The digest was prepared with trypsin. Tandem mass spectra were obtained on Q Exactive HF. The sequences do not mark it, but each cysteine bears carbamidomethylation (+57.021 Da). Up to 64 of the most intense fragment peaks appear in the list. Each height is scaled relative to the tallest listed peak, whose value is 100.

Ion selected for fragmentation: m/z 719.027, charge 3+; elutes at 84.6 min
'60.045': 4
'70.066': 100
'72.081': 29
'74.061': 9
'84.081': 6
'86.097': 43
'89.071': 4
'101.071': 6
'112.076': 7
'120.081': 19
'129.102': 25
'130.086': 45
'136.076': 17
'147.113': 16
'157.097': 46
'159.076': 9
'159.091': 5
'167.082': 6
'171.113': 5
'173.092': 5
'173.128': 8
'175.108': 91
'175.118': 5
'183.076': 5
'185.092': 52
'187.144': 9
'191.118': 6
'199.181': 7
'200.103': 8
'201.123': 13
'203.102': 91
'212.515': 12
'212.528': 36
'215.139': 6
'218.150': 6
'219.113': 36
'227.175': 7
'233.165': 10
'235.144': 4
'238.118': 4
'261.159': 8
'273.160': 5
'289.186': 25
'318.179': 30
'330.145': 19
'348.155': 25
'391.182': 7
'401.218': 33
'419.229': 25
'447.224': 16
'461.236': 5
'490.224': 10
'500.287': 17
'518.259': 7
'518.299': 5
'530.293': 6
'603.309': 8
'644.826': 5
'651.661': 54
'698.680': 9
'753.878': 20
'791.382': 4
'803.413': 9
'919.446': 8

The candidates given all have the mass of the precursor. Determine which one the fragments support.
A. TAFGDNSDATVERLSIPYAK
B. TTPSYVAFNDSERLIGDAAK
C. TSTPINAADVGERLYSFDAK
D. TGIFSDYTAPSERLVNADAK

Option: B; peptide: TTPSYVAFNDSERLIGDAAK. Counting the matched b and y ions gives 4 for A, 11 for B, 3 for C and 6 for D.

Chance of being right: 99%
Assigned peaks:
60.05	S immonium
70.07	P immonium
72.08	V immonium
74.06	y_1++
84.08	K-NH3 immonium
86.10	L/I immonium
120.08	F immonium
129.10	y_1-H2O
130.09	y_1-NH3
136.08	Y immonium
147.11	y_1
171.11	internal VA
175.11	a_2
185.09	b_2-H2O
191.12	internal AF-CO
199.18	internal LI-CO
201.12	y_2-NH3
203.10	b_2
218.15	y_2
219.11	internal AF
227.18	internal LI
289.19	y_3
318.18	internal VAF
330.15	internal PSY-H2O
348.16	internal PSY
447.22	internal PSYV
461.24	y_5
518.26	internal PSYVA
530.29	y_10++
644.83	y_12++
651.66	y_18+++
753.88	y_14++
791.38	b_14++
803.41	y_15++
919.45	y_17-H2O++